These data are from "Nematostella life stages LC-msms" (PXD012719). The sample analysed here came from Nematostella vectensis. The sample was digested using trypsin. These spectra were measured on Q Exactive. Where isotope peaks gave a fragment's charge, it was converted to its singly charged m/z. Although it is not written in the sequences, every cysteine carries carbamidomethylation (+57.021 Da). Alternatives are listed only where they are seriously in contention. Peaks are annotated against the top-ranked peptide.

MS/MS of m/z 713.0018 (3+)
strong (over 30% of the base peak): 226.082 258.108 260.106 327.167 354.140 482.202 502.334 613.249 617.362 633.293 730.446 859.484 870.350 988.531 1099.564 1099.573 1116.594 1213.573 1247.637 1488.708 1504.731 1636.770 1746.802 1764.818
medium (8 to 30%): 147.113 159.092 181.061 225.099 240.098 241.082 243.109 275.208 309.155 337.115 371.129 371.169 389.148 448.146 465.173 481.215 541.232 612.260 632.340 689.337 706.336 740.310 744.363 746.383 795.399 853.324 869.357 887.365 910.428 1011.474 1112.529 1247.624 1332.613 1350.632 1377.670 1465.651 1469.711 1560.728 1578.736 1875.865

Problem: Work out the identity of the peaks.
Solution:
159.09 Imm-W
354.14 internal DHT
632.34 y5+
795.40 y6+
910.43 y7+
1011.47 y8+
1112.53 y9+
1213.57 y10+
1332.61 y11-H2O+
1350.63 y11+
1465.65 y12+
1560.73 y13-H2O+
1578.74 y13+
1746.80 y14-H2O+
1764.82 y14+

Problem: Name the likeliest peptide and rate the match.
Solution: EGSVWIDHTTTDYNETIR - high, 99%

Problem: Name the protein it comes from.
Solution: 3-hydroxyisobutyrate dehydrogenase (NEMVEDRAFT_v1g238019, A7RG59), residues 111 to 128.

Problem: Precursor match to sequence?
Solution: Theory gives m/z 712.9993; the error is then +3.6 ppm.

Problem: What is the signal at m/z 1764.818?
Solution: m/z 1764.818 represents y14+, namely the last 14 residues (WIDHTTTDYNETIR), charge 1+.

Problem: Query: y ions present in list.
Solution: y5, y6, y7, y8, y9, y10, y11, y12, y13 and y14.